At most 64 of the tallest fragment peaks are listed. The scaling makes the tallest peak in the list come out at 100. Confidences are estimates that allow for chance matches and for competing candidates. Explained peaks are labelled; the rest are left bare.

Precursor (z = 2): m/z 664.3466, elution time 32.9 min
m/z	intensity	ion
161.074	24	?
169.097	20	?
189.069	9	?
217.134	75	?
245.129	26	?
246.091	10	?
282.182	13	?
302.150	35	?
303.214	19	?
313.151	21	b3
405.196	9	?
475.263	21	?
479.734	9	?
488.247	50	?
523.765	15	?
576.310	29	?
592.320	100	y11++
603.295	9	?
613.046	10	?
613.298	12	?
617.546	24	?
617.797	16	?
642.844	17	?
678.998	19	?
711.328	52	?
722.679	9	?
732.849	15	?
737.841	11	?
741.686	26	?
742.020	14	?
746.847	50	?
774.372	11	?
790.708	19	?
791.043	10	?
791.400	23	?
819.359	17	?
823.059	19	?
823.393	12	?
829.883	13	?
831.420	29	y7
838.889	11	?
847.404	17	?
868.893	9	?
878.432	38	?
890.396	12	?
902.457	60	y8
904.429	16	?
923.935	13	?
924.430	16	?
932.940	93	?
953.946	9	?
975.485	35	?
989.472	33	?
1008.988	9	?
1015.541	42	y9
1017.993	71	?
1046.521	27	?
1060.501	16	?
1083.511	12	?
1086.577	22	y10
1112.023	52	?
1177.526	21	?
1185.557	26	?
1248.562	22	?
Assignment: [Carbamyl]-TPALANEEALQK
Posterior probability: 40%
Competing matches: nothing close

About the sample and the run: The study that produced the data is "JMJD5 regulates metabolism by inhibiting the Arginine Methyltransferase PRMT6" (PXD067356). Species in the dataset: Homo sapiens and Mus musculus. Cleaved with trypsin. Fragmentation: HCD; instrument: Orbitrap Fusion Lumos.